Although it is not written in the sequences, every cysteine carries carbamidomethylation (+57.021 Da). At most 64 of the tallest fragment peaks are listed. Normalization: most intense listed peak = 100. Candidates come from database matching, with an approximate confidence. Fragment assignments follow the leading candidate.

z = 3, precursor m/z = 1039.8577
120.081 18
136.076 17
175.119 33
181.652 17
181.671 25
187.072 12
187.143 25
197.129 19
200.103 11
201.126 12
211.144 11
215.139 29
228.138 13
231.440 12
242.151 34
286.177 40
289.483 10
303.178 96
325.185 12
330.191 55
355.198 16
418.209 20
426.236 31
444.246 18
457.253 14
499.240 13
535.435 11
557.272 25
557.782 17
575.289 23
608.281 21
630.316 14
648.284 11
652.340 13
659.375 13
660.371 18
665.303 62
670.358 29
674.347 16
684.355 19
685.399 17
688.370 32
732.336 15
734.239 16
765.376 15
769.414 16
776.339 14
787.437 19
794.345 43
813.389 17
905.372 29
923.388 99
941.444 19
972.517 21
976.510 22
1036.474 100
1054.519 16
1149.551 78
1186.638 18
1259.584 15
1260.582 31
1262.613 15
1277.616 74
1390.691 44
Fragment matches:
y1 175.119
GE internal 187.072
a2 187.143
b2-H2O 197.129
AQ internal 200.103
b2 215.139
QI internal 242.151
b3 286.177
y2 303.178
y3 418.209
b6-H2O 557.272
b6 575.289
y4 608.281
y5-NH3 648.284
y5 665.303
b7-H2O 670.358
b7 688.370
y6-H2O 776.339
b8 787.437
y6 794.345
y7-H2O 905.372
y7 923.388
b11 972.517
y8 1036.474
y9 1149.551
y10-NH3 1260.582
y10 1277.616
y11 1390.691
Peptide call: TLAMSAIVGGALGEEAGAQIQLLEEGW[Trp->Kynurenin]DQR [90%]
PTMs: oxidation to kynurenine on W27
Theoretical neutral mass: 3116.5448 Da
Mass error: +2.1 ppm
Matched intensity: 64%
Protein: Enoyl-[acyl-carrier-protein] reductase [NADH] (inhA, P9WGR1)
Order taken from the database: T1-L2, M4-A6, G9-A11, L12-Q19

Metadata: Organism(s): Mycobacterium tuberculosis H37Rv. The proteins were cleaved with trypsin. Run on Orbitrap Eclipse.